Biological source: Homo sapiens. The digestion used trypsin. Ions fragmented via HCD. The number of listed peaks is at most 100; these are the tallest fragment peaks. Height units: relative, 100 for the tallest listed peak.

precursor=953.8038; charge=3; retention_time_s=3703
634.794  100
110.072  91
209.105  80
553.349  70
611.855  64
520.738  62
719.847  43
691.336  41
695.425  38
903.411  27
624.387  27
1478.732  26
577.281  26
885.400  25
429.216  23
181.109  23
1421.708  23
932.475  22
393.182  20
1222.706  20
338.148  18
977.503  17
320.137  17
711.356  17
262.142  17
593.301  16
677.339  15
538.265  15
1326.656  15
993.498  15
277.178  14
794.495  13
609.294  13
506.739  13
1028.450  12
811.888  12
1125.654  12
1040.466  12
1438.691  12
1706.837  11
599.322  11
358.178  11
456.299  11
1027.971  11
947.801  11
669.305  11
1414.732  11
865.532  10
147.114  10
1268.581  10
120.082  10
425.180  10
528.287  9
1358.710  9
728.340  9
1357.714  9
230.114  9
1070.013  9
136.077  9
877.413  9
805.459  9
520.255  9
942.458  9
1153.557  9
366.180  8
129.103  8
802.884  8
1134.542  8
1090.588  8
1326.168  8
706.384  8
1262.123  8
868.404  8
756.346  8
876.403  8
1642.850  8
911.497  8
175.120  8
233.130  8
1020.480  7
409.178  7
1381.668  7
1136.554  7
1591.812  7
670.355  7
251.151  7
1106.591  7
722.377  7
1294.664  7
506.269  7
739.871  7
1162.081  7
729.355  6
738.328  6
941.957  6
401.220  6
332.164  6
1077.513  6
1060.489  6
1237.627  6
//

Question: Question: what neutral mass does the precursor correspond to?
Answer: With 1.00728 as the proton mass, (m/z − 1.00728) × 3 = 2858.390 Da.

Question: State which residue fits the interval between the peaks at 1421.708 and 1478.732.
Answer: The distance between the peaks is 57.024, which fits the residue mass of glycine (G), 57.021.

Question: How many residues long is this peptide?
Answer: Length: 26 residues.

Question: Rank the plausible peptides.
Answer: HAESIMSFHIDLGPSM[Oxidation]LGDVLSIMDK
Confidence: confident

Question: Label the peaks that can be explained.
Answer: y1 (147.114), y2 (262.142), y3 (393.182), y4 (506.269), y5 (593.301), y6 (706.384), y7 (805.459), y9 (977.503), y10 (1090.588), y11 (1237.627), y13 (1421.708), y13^2+ (711.356), y14 (1478.732), y14^2+ (739.871), y15 (1591.812), y16 (1706.837), b2 (209.105), b3 (338.148), b4 (425.180), b5 (538.265), b6 (669.305), b7 (756.346), b8 (903.411), b9 (1040.466), b9^2+ (520.738), b10 (1153.557), b10^2+ (577.281), b11 (1268.581), b11^2+ (634.794), b12 (1381.668), b12^2+ (691.336), b13 (1438.691), b13^2+ (719.847), b15^2+ (811.888), b16^2+ (885.400), b17^2+ (941.957), b19^2+ (1027.971), b20^2+ (1077.513), y1-H2O (129.103), y13-CH4SO (1357.714), y14-CH4SO (1414.732), y16-CH4SO (1642.850), b3-H2O (320.137), b5-H2O (520.255), b7-H2O (738.328), b15-H2O^2+ (802.884), b16-H2O^2+ (876.403), a2 (181.109), a7 (728.340), precursor-CH4SO^3+ (932.475), precursor-H2O^3+ (947.801), int HI (251.151), int SIM (332.164), int HID (366.180), imm(H) (110.072), imm(F) (120.082), b17^2+ M+1 (942.458), y13-CH4SO M+1 (1358.710)

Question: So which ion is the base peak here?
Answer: m/z 634.794: b11^2+, the first 11 residues (HAESIMSFHID), charge 2+.

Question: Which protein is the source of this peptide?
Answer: Cdc42 effector protein 4 (CDC42EP4, Q9H3Q1), residues 202 to 227.

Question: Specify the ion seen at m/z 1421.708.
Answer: The ion y13 gives the peak at m/z 1421.708; it corresponds to the last 13 residues (PSMLGDVLSIMDK), charge 1+.

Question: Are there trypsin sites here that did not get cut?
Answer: Missed sites: 0.